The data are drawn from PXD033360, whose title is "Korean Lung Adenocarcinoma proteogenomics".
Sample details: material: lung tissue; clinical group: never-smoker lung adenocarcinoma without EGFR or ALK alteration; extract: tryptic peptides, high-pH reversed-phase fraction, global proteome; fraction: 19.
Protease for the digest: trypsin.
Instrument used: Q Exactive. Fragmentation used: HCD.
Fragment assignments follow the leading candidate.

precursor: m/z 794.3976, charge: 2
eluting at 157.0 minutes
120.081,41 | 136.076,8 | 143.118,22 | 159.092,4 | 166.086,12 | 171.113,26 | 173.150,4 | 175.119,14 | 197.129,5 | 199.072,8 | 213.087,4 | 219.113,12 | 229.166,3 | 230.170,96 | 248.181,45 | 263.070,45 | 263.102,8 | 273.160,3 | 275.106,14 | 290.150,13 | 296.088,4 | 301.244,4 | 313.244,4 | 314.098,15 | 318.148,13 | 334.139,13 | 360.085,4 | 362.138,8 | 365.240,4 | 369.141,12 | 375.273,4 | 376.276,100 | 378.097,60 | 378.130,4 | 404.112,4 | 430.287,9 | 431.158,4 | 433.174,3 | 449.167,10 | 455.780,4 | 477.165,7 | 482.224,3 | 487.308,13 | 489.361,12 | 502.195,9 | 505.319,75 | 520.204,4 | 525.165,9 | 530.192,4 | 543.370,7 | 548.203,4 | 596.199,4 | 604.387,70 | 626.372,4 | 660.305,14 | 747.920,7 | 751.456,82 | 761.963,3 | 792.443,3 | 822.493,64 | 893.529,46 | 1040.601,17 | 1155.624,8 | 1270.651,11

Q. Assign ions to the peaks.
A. 120.081 immonium F, 143.118 a2, 171.113 b2, 219.113 int FA, 230.170 whole tag, 263.070 int M[+15.9949]D, 263.102 int DF, 290.150 a3, 318.148 b3, 334.139 int DFA, 362.138 int VM[+15.9949]D, 376.276 y1, 378.097 int M[+15.9949]DD, 378.130 int DDF, 433.174 b4, 449.167 int DDFA, 477.165 int VM[+15.9949]DD, 487.308 y2-H2O, 505.319 y2, 520.204 a5, 525.165 int M[+15.9949]DDF, 530.192 b5-H2O, 548.203 b5, 604.387 y3, 751.456 y4, 822.493 y5, 893.529 y6, 1040.601 y7, 1155.624 y8, 1270.651 y9

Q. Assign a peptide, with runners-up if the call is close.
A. {"AVM[+15.9949]DDFAAFVEK[+229.1629]": "very high, 99%"}

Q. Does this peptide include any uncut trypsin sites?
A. Zero.

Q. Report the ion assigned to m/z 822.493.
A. The ion at m/z 822.493 is y5, corresponding to the last 5 residues (AFVEK), charge 1+.

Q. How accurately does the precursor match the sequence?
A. Using the theoretical m/z of 794.3999, one obtains an error of -3.0 ppm.

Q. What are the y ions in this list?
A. y1, y2, y3, y4, y5, y6, y7, y8 and y9.